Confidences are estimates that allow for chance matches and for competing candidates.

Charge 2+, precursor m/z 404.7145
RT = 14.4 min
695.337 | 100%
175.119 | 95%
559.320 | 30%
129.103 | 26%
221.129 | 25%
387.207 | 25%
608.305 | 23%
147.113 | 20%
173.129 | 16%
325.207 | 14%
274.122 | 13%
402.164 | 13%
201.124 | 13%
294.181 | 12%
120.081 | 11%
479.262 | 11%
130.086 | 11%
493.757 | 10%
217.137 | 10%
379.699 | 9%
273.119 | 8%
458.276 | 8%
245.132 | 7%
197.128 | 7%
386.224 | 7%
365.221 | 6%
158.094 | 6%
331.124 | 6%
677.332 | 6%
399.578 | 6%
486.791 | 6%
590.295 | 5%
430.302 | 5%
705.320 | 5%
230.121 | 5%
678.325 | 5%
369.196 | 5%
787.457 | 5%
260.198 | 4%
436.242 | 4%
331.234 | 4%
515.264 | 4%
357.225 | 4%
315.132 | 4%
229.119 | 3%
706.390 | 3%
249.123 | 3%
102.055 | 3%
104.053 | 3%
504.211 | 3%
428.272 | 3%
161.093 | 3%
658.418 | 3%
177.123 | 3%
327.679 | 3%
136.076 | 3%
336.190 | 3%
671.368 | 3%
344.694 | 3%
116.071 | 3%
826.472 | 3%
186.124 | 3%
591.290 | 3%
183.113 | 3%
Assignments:
y1+: 147.113
y2+: 294.181
y3+: 365.221
y4+: 479.262
y5+: 608.305
y6+: 695.337
b2+: 201.124
y1-H2O+: 129.103
y1-NH3+: 130.086
y5-H2O+: 590.295
y6-H2O+: 677.332
b2-H2O+: 183.113
a2+: 173.129
int ENA: 315.132
int SEN: 331.124
int SENA: 402.164
immonium E: 102.055
immonium F: 120.081
Shortlist:
#1 LSENAFK (almost certain)
Modifications: none
Elemental formula: C36H57N9O12
Theoretical neutral mass: 807.4127 Da
Intensity explained: 43%
Bonds covered: 6 of 6
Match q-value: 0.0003
Organism: Methanococcus maripaludis
Observed mass: 807.414 Da
Residues the ladder does not order: none
Probably mixed in: KLGKEDIVAIK (3+, m/z 405.26): y2+ 260.198, y3+ 331.234, y4+ 430.302, y6+ 658.418, y7+ 787.457

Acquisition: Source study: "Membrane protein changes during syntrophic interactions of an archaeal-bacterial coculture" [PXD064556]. The study covers Nitratidesulfovibrio vulgaris str. Hildenborough and Methanococcus maripaludis S2. The study examines how membrane proteins change when the methanogenic archaeon Methanococcus maripaludis grows in syntrophic coculture with the bacterium Desulfovibrio vulgaris. Monocultures of each partner and cocultures were grown anaerobically in CCMA medium to stationary phase, in 5 biological replicates each, and analysed by label-free proteomics. Recorded for this sample: treatment: monoculture; material: whole cells; medium: CCMA medium, anaerobic, 37 °C; time: stationary phase. Digestion: trypsin. Acquired on Orbitrap Exploris 480 with HCD.